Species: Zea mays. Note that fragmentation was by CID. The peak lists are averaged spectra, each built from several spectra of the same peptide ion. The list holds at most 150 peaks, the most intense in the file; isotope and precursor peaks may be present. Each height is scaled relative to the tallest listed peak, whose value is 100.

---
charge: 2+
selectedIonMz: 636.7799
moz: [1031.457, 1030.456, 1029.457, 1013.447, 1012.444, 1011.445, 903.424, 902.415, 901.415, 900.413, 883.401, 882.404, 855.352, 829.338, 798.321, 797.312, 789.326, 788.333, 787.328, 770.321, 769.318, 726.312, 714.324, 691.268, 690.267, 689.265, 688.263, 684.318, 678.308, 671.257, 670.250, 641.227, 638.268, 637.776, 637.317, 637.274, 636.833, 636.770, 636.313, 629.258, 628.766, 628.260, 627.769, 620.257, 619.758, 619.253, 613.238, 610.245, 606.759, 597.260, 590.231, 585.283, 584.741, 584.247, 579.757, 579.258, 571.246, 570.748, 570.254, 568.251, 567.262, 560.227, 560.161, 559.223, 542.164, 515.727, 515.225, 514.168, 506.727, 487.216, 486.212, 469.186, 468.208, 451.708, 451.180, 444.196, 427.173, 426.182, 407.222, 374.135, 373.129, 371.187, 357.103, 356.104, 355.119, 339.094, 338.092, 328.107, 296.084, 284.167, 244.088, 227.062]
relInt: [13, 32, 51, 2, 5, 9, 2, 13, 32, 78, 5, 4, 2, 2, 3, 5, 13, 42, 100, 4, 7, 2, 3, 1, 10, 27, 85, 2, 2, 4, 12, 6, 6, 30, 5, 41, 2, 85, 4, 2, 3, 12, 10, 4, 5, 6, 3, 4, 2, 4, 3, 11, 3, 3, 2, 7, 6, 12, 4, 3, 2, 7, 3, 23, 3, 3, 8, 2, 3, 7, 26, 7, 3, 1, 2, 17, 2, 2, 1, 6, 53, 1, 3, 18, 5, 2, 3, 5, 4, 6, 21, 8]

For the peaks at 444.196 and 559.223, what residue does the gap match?
Peak-to-peak difference 115.027; matches aspartate (D), residue mass 115.027.

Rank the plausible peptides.
DQELVEDC[+57.0215]HK [99%]

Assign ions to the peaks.
227.062 → b2-NH3+
244.088 → b2+
284.167 → y2+
355.119 → b3-H2O+
356.104 → b3-NH3+
357.103 → b3-NH3+ 13C
371.187 → int QEL
373.129 → b3+
374.135 → b3+ 13C
426.182 → y3-H2O+
427.173 → y3-NH3+
444.196 → y3+
468.208 → b4-H2O+
469.186 → b4-NH3+
486.212 → b4+
487.216 → b4+ 13C
515.225 → y8++
515.727 → y8++ 13C
542.164 → int EDC[+57.0215]H
559.223 → y4+
560.227 → y4+ 13C
567.262 → b5-H2O+
568.251 → b5-NH3+
570.254 → y9-H2O++
570.748 → y9-NH3++
571.246 → y9-NH3++ 13C
579.258 → y9++
579.757 → y9++ 13C
585.283 → b5+
627.769 → precursor-H2O++
628.260 → precursor-NH3++
628.766 → precursor-NH3++ 13C
629.258 → precursor-NH3++ 13C2
636.770 → precursor++
637.274 → precursor++ 13C
637.776 → precursor++ 13C2
638.268 → precursor++ 13C3
670.250 → y5-H2O+
671.257 → y5-H2O+ 13C
688.263 → y5+
689.265 → y5+ 13C
690.267 → y5+ 13C2
691.268 → y5+ 13C3
714.324 → b6+
769.318 → y6-H2O+
770.321 → y6-H2O+ 13C
787.328 → y6+
788.333 → y6+ 13C
789.326 → y6+ 13C2
829.338 → b7+
882.404 → y7-H2O+
883.401 → y7-H2O+ 13C
900.413 → y7+
901.415 → y7+ 13C
902.415 → y7+ 13C2
903.424 → y7+ 13C3
1011.445 → y8-H2O+
1012.444 → y8-H2O+ 13C
1013.447 → y8-H2O+ 13C2
1029.457 → y8+
1030.456 → y8+ 13C
1031.457 → y8+ 13C2